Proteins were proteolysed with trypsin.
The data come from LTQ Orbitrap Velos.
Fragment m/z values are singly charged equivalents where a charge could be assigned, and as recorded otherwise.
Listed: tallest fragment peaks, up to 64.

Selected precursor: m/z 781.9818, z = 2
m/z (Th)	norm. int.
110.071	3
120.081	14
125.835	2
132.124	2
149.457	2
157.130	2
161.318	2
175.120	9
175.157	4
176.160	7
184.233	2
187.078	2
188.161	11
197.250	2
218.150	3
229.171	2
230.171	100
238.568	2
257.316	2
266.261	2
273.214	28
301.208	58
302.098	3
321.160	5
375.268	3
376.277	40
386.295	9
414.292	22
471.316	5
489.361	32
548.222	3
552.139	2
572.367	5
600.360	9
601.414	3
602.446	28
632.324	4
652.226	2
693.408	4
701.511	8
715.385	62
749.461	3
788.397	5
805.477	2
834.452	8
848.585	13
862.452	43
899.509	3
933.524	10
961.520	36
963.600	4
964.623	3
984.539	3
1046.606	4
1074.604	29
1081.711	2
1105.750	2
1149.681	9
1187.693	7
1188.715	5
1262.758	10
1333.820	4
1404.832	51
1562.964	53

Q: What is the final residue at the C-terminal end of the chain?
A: K, that is, lysine.

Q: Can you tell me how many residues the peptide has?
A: Residue count: 10.

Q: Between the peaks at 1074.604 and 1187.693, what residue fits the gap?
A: The peaks are 113.089 apart, matching leucine or isoleucine (L/I) with residue mass 113.084.

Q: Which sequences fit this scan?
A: [TMT6plex]-AIGEDFVLLK[TMT6plex]
How sure: 0.99

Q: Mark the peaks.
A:
120.081	Imm-F
230.171	whole tag
273.214	a1
301.208	b1
302.098	internal-GED
376.277	y1
386.295	a2
414.292	b2
471.316	b3
489.361	y2
600.360	b4
602.446	y3
701.511	y4
715.385	b5
834.452	a6
848.585	y5
862.452	b6
933.524	a7
961.520	b7
963.600	y6
1046.606	a8
1074.604	b8
1149.681	y8
1187.693	b9
1262.758	y9
1562.964	precursor

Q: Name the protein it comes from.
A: Misshapen-like kinase 1 (Mink1, Q9JM52), residues 773 to 782.

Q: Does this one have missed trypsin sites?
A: None were missed.

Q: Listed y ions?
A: y1, y2, y3, y4, y5, y6, y8 and y9.